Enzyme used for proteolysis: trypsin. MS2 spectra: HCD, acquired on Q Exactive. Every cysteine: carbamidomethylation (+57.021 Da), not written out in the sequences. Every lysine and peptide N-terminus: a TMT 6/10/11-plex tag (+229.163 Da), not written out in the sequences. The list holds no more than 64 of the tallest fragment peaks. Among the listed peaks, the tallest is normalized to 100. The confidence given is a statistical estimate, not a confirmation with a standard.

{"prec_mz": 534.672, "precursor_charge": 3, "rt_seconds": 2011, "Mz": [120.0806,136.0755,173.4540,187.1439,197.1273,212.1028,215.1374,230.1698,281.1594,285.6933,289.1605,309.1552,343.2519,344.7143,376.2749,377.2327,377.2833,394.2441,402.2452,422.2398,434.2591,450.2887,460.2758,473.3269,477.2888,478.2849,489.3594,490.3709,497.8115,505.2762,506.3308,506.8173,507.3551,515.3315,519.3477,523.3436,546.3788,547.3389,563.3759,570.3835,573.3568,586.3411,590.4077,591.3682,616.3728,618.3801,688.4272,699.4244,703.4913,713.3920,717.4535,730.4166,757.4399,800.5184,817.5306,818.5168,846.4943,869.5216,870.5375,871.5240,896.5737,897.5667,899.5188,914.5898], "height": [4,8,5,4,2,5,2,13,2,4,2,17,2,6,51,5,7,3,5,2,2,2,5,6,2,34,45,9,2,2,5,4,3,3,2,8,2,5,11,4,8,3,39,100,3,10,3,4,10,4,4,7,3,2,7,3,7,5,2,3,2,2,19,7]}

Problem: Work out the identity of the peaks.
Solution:
| m/z | ion |
|---|---|
| 376.2749 | y1 +K |
| 489.3594 | y2 +L |
| 590.4077 | y3 +T |
| 703.4913 | y4 +L |
| 817.5306 | y5 +N |
| 914.5898 | y6 +P |
| 506.3308 | y7++ +P |
| 377.2327 | b1 +F |
| 478.2849 | b2 +T |
| 591.3682 | b3 +L |
| 688.4272 | b4 +P |
| 899.5188 | b6 +PN |
| 800.5184 | y5-NH3 |
| 896.5737 | y6-H2O |
| 897.5667 | y6-NH3 |
| 497.8115 | y7-NH3++ |
| 460.2758 | b2-H2O |
| 573.3568 | b3-H2O |
| 450.2887 | a2 |
| 563.3759 | a3 |
| 871.5240 | a6 |
| 187.1439 | int(TL-CO) |
| 197.1273 | int(TL-H2O) |
| 212.1028 | int(PN) |
| 215.1374 | int(TL) |
| 309.1552 | int(PPN) |
| 422.2398 | int(LPPN) |
| 120.0806 | imm F |
| 230.1698 | intact tag |

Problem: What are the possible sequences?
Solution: FTLPPNLTLK (99%)

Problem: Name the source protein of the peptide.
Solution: Glycolate oxidase 1 (GLO1, Q9LRR9), residues 172 to 181 (shared; other genes: 7).

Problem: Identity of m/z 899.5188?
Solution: Peak at m/z 899.5188, assigned b6: the first 6 residues (FTLPPN), charge 1+.